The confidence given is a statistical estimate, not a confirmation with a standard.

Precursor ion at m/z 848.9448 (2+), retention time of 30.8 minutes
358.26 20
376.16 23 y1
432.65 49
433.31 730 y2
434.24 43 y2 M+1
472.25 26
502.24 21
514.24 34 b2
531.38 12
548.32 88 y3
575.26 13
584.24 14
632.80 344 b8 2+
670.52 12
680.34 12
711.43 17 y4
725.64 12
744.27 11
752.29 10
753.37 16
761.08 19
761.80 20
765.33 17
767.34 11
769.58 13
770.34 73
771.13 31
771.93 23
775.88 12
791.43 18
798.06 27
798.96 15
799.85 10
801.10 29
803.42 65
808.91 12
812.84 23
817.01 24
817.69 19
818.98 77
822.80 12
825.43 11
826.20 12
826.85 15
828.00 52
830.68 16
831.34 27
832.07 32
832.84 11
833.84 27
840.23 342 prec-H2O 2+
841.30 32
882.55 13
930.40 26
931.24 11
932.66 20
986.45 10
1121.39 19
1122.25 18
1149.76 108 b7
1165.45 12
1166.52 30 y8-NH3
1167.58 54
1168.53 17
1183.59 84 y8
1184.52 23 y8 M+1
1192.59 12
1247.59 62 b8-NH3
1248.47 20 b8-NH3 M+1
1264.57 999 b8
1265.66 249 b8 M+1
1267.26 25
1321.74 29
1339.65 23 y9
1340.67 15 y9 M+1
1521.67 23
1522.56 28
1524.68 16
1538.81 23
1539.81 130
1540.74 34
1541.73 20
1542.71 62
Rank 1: [+229.1629]-QRPC[+57.0215]QSYN[+0.9840]GK[+229.1629]
Match confidence: firm, 99%
Cleavages seen: 6 of 9
Species: Homo sapiens
Measured neutral mass: 1695.875 Da
Order not shown by the fragments: P3-S6

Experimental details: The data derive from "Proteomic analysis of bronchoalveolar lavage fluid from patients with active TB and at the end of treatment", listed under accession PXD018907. The sample derives from Homo sapiens. Experimental condition: material: bronchoalveolar lavage fluid supernatant; mixed groups: active TB pretreatment and end of treatment in one TMT set; extract: albumin and IgG depleted, C18 StageTip fractionated peptides; fraction: fraction 3. enzyme=trypsin. Acquisition details: instrument Orbitrap Fusion Lumos, fragmentation CID. MS2 resolution: low (0.5 m/z tolerance).